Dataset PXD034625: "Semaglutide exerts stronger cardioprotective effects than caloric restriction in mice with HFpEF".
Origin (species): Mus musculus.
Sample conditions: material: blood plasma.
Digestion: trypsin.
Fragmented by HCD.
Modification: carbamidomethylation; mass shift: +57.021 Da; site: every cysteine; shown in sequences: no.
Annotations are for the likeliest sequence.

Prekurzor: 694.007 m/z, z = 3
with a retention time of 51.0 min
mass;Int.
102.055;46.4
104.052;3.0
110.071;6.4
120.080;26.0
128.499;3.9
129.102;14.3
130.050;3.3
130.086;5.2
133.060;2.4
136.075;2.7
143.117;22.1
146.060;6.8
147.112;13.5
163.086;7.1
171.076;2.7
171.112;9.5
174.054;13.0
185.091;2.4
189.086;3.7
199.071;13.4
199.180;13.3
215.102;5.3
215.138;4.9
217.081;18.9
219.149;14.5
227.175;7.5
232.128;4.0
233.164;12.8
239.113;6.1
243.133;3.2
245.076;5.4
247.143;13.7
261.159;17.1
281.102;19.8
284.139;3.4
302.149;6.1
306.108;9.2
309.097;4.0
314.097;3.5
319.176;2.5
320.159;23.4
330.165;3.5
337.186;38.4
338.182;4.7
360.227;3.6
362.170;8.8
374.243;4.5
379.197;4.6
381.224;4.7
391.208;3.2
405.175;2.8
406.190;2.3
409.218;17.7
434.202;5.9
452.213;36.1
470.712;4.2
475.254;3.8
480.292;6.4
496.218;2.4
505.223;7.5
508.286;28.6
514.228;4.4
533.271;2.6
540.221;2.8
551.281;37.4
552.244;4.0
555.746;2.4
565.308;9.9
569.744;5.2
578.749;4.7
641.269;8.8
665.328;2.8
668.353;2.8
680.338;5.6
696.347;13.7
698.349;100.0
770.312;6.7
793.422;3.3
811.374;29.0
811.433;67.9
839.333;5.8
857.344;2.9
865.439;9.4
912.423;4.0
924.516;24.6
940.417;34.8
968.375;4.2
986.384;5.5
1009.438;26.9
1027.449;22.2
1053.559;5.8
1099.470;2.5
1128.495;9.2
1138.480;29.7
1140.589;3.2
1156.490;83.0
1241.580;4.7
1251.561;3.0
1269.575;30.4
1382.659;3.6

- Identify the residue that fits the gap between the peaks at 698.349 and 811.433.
  The separation is 113.084, consistent with leucine or isoleucine (L/I) at residue mass 113.084.

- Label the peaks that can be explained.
  m/z 698.349: y5
m/z 1156.490: b11
m/z 811.433: y6
m/z 102.055: imm(E)
m/z 337.186: y2
m/z 551.281: y4
m/z 452.213: y3
m/z 940.417: b9
m/z 1269.575: b12
m/z 1138.480: b11-H2O
m/z 811.374: b8
m/z 508.286: b5
m/z 1009.438: b10-H2O
m/z 120.080: imm(F)
m/z 924.516: y7
m/z 320.159: y2-NH3
m/z 1027.449: b10
m/z 143.117: a2
m/z 217.081: internal-ES
m/z 409.218: b4
m/z 261.159: internal-IF
m/z 219.149: internal-FV-CO
m/z 129.102: y1-H2O
m/z 696.347: b7
m/z 247.143: internal-FV
m/z 147.112: y1
m/z 199.071: internal-ES-H2O
m/z 199.180: internal-II-CO
m/z 233.164: internal-IF-CO
m/z 565.308: b6
m/z 171.112: b2
m/z 1128.495: a11
m/z 306.108: internal-DW[Trp->Kynurenin]
m/z 362.170: internal-FVD
m/z 505.223: b10-H2O++
m/z 227.175: internal-II
m/z 480.292: a5
m/z 110.071: imm(H)
m/z 239.113: internal-TH
m/z 434.202: y3-H2O
m/z 1053.559: y8
m/z 680.338: y5-H2O
m/z 245.076: internal-DE
m/z 215.102: internal-VD
m/z 130.086: y1-NH3
m/z 569.744: b11-H2O++
m/z 215.138: internal-EI-CO
m/z 1241.580: a12
m/z 578.749: b11++
m/z 381.224: a4
m/z 338.182: internal-VTH
m/z 374.243: internal-IIF
m/z 514.228: b10++
m/z 470.712: b9++
m/z 552.244: internal-FVDW[Trp->Kynurenin]
m/z 912.423: a9
m/z 475.254: internal-IFVD
m/z 189.086: internal-ES-CO
m/z 1382.659: b13
m/z 360.227: internal-IFV
m/z 330.165: internal-SEI
m/z 793.422: y6-H2O
m/z 391.208: b4-H2O
m/z 243.133: internal-EI
m/z 1140.589: y9
m/z 104.052: imm(M)
m/z 1251.561: b12-H2O
m/z 405.175: internal-VDW[Trp->Kynurenin]
m/z 668.353: a7
m/z 533.271: y4-H2O
m/z 319.176: y2-H2O
m/z 406.190: b8++

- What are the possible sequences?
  {"AVTHVGMDESEIIFVDW[Trp->Kynurenin]K": "fairly high"}